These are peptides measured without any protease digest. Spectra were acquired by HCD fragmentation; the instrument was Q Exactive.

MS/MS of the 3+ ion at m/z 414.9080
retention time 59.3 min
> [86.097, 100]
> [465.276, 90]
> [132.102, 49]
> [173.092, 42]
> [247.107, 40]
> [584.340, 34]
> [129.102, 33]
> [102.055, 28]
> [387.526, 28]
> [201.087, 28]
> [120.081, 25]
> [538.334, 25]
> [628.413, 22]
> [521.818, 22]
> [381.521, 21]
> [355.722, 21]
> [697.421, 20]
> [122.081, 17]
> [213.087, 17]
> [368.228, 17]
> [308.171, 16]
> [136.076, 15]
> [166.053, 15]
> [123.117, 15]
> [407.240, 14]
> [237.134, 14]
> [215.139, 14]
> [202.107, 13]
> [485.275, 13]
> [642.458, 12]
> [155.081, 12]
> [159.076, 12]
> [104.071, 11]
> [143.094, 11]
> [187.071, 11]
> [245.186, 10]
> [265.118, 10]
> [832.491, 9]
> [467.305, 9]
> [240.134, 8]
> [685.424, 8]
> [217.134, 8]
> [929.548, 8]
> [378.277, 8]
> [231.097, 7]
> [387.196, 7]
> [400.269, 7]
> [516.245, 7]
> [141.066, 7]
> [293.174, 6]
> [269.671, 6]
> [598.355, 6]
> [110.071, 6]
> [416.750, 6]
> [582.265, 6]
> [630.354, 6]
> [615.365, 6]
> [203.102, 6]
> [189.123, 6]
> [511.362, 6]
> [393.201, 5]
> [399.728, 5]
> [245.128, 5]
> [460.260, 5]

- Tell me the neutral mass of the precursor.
  It is 1241.702 Da, since (m/z − 1.00728) × 3 gives that value.

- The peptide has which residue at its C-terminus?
  Leucine or isoleucine, symbol L/I.

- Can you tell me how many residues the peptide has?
  It contains 11 residues.

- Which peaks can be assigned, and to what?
  y1+ (132.102), y6+ (685.424), y7+ (832.491), y7++ (416.750), y8+ (929.548), y8++ (465.276), y9++ (521.818), b2+ (201.087), a2+ (173.092), imm. L/I (86.097), imm. E (102.055), imm. F (120.081)

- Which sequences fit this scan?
  AEIPFEKKPAL
Probability: 0.99
Alternatives: none found

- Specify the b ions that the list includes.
  b2.

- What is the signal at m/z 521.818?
  The annotation at m/z 521.818 is y9++, which stands for the last 9 residues (IPFEKKPAL), charge 2+.

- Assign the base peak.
  Peak at m/z 86.097, assigned imm. L/I: the immonium ion of leucine or isoleucine.